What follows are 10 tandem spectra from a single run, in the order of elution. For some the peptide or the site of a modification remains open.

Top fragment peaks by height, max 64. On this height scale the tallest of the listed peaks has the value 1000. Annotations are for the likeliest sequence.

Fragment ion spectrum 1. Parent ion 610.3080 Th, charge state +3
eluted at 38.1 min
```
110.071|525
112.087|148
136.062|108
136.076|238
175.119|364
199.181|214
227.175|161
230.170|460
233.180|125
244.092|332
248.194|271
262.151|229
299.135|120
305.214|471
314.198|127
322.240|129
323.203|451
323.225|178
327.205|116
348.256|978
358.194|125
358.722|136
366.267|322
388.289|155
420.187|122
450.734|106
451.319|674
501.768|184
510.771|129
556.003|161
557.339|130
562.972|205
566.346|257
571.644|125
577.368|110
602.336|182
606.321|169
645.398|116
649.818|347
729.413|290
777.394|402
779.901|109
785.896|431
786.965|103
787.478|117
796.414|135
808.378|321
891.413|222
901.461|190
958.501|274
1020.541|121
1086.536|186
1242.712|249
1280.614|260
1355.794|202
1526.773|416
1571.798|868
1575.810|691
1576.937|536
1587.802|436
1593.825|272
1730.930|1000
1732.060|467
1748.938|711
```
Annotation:
ion	m/z
y1	451.32
y2	566.35
y3	729.41
y5	901.46
y7	1086.54
b3-H3PO4	645.40
b3-H3PO4^2	323.20
b4-H3PO4^2	358.72
b7-H3PO4^2	501.77
b9-H3PO4	1280.61
immonium R-NH3	112.09
immonium Y	136.08
intact tag	305.21
First choice: (tmtpro)-RTT(ph)ANGDYDK(tmtpro), probability 70%; or (tmtpro)-RT(ph)TANGDYDK(tmtpro), probability 25%
Protein match: Claudin-5 (Cldn5, Q9JKD6) | Protein positions: 205-214

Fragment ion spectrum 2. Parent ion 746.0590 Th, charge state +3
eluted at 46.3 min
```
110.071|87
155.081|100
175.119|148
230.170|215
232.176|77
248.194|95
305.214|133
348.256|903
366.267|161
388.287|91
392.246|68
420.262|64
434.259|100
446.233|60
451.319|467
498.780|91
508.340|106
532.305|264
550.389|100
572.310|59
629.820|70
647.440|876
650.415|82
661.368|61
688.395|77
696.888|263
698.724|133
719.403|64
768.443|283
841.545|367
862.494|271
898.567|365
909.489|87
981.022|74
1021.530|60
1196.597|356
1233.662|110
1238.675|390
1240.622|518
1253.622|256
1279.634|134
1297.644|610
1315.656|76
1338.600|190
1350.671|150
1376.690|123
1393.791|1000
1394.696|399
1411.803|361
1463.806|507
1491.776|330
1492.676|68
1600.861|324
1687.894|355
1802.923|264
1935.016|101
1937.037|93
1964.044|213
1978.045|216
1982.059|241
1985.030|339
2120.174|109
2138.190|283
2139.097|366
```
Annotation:
ion	m/z
y1	451.32
y2	550.39
y3	647.44
y5	841.55
y6	898.57
b8	1338.60
b10	1492.68
b4-H3PO4	768.44
b5-H3PO4^2	434.26
b6-H3PO4^2	498.78
b8-H3PO4	1240.62
b9-H3PO4	1297.64
b10-H3PO4	1394.70
immonium H	110.07
intact tag	305.21
First choice: (tmtpro)-RHTS(ph)VEEDGPPPVK(tmtpro), probability 70%; or (tmtpro)-RHT(ph)SVEEDGPPPVK(tmtpro), probability 30%
Protein match: Nuclear receptor binding SET domain protein 3 (Nsd3, A0A0G2K001) | Protein positions: 461-474

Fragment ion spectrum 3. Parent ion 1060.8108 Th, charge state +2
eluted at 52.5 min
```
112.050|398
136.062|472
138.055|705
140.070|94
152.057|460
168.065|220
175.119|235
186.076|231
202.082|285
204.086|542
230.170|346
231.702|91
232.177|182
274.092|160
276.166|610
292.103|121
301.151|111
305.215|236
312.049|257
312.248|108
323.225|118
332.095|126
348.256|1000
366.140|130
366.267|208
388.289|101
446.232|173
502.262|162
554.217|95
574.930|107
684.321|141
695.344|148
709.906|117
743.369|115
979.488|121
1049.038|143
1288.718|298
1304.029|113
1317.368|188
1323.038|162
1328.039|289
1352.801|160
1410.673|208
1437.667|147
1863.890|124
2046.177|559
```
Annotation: no ion series assigned
First choice: none found

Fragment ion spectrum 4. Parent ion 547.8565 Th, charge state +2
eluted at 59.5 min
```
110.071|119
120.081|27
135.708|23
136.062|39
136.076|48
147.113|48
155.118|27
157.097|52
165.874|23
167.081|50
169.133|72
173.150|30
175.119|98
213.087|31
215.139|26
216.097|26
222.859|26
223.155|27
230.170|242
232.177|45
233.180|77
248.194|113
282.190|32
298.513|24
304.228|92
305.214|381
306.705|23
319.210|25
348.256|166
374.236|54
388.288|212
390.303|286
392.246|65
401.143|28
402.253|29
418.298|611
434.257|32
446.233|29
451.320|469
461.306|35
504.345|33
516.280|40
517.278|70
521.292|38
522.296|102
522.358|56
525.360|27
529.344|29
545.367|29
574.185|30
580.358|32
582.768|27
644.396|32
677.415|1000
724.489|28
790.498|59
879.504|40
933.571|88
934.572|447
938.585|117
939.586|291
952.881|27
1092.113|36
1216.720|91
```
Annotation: no ion series assigned
First choice: unknown

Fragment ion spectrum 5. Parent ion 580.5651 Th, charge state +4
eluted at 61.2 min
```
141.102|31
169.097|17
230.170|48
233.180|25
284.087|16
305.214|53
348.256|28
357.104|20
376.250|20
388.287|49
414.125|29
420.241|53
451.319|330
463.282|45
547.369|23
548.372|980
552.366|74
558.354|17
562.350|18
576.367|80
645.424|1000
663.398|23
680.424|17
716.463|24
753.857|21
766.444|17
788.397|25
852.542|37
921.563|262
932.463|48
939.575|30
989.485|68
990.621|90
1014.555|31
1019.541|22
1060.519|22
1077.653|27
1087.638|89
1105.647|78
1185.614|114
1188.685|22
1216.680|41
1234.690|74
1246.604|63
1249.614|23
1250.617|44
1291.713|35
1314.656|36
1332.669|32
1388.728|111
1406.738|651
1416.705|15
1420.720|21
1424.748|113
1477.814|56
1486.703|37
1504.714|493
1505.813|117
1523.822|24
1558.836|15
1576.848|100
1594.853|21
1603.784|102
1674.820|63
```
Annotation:
ion	m/z
y1	451.32
y2	548.37
y3	645.42
y4	716.46
b1	420.24
b2	852.54
b3	1019.54
b6	1332.67
b8	1504.71
b9	1603.78
b10	1674.82
b3-H3PO4	921.56
b5-H3PO4	1105.65
b5-H2O	1185.61
b6-H3PO4	1234.69
b6-H2O	1314.66
b7-H3PO4	1291.71
b8-H3PO4	1406.74
b8-H2O	1486.70
b9-H3PO4	1505.81
b10-H3PO4	1576.85
AP-CO internal	141.10
AP internal	169.10
intact tag	305.21
First choice: (tmtpro)-DK(tmtpro)S(ph)PSEGDVAPPK(tmtpro), probability 95%
PTMs: a TMTpro tag on the N-terminus, a TMTpro tag on K2, phosphorylation on S3 and a TMTpro tag on K13 | Calculated monoisotopic mass: 2318.2341 Da

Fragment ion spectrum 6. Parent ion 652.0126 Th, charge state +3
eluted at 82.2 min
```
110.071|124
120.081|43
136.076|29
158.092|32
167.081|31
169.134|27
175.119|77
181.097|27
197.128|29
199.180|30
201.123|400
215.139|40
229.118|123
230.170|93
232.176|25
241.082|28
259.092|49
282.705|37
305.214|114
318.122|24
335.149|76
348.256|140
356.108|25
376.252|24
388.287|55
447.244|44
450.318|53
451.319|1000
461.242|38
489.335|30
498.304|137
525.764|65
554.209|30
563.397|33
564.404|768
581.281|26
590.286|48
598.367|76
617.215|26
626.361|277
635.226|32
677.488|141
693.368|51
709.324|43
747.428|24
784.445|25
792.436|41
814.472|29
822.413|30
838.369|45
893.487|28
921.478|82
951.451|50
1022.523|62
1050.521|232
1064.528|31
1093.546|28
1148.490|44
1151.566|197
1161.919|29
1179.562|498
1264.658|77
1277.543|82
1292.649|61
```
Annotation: no ion series assigned
First choice: no reliable match

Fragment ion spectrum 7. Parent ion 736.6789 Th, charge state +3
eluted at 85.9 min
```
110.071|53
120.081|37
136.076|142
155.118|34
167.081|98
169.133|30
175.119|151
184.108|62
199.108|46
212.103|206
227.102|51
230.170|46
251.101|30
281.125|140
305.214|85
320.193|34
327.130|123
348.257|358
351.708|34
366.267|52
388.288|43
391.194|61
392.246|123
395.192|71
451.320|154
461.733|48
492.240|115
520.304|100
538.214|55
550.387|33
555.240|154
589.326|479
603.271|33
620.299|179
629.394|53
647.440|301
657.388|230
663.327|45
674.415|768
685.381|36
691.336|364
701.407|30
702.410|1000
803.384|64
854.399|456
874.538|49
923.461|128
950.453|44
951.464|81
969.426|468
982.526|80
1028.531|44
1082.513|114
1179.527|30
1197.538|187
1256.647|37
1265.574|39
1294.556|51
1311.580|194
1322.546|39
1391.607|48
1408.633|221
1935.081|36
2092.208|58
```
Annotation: no ion series assigned
First choice: unidentified

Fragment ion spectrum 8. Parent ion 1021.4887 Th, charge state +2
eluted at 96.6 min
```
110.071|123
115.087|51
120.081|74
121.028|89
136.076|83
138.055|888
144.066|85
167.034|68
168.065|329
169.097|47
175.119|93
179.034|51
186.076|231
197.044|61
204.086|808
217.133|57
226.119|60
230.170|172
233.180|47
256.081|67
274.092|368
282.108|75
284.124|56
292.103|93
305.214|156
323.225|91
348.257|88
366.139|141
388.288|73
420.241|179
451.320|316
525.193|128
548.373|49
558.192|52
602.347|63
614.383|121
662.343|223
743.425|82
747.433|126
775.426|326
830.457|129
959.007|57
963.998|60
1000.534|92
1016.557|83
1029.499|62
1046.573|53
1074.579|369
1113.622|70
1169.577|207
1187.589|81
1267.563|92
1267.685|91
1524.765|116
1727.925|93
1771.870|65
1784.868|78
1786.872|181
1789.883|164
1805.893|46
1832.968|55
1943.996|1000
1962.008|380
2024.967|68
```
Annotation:
ion	m/z
y4	558.19
y10	1267.56
b1	420.24
b3	662.34
b4	775.43
b6	1000.53
b7	1113.62
b12	1727.93
y10-H3PO4	1169.58
y13-H3PO4	1524.77
a4	747.43
intact tag	305.21
First choice: (tmtpro)-DQNLPQILEESRS(ph)E, probability 65%; or (tmtpro)-DQNLPQILEES(ph)RSE, probability 20%
Protein match: Contactin-associated protein 1 (Cntnap1, P97846) | Protein positions: 1368-1381

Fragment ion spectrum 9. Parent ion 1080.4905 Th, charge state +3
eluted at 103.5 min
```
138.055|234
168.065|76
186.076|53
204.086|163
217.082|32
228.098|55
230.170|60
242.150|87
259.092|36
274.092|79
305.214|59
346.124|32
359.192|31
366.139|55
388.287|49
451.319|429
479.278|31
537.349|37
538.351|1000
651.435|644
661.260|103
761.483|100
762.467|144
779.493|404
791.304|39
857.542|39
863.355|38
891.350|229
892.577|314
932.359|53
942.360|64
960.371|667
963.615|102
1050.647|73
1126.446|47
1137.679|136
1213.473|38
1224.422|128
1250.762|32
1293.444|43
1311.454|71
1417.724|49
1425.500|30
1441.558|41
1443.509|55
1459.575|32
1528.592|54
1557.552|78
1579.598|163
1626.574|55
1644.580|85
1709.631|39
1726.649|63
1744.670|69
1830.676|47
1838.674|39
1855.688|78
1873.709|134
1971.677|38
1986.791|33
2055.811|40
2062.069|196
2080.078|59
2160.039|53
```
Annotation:
ion	m/z
y1	451.32
y2	538.35
y3	651.44
y4	779.49
y5	892.58
y6	963.62
y7	1050.65
y8	1137.68
y9	1250.76
b5	661.26
b7	891.35
b12	1443.51
b13	1557.55
b14	1644.58
y4-H2O	761.48
y4-NH3	762.47
b8-H3PO4	960.37
b10-H2O	1224.42
b11-H2O	1311.45
b12-H2O	1425.50
b13-H3PO4	1459.58
b14-H2O	1626.57
b17-H2O	1971.68
a7	863.36
SE internal	217.08
LQ internal	242.15
EE internal	259.09
SEE internal	346.12
LSSA internal	359.19
intact tag	305.21
First choice: (ac)-MEDSRETS(ph)PSSNNSSEELSSALQLSK(tmtpro), probability 95%
PTMs: acetylation on the N-terminus, phosphorylation on S8 and a TMTpro tag on K26 | Calculated monoisotopic mass: 3238.4509 Da | Protein match: N-terminal EF-hand calcium-binding protein 1 (Necab1, Q9ESB5) | Protein positions: 1-26

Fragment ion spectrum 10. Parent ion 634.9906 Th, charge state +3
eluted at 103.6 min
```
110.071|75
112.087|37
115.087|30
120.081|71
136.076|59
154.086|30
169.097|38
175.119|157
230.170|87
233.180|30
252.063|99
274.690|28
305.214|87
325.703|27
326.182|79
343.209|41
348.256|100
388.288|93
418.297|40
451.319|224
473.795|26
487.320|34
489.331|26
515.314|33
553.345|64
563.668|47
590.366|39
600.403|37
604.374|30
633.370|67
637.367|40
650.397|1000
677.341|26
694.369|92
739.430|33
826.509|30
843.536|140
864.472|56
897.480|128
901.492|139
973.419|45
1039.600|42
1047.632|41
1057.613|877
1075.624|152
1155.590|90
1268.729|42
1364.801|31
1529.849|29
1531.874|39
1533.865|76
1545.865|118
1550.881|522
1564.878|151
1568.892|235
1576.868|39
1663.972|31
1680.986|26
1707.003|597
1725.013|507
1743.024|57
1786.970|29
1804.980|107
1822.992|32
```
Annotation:
ion	m/z
y1	175.12
y3	343.21
y5	553.35
y6	650.40
y6^2	325.70
b1	418.30
y3-NH3	326.18
y6-NH3	633.37
y8-H3PO4	864.47
b2-H3PO4	487.32
b3-H3PO4	600.40
b5-H3PO4	843.54
b7-H3PO4	1155.59
immonium R-NH3	112.09
intact tag	305.21
First choice: (tmtpro)-LS(ph)LSRMT(ph)PPLPAR, probability 80%; or (tmtpro)-LSLS(ph)RMT(ph)PPLPAR, probability 10%
Protein match: Glial fibrillary acidic protein (Gfap, P47819) | Protein positions: 35-47

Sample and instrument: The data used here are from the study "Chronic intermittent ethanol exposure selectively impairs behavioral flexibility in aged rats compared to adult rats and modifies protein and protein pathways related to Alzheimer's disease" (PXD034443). Sample origin: Rattus norvegicus. Sample conditions: material: hippocampus; time: aged (70 weeks old at start); extract: phosphopeptide enrichment; tmt mix: ethanol gavage and water gavage rats; fraction: 5. The protease used was trypsin. Note that the instrument was Q Exactive HF.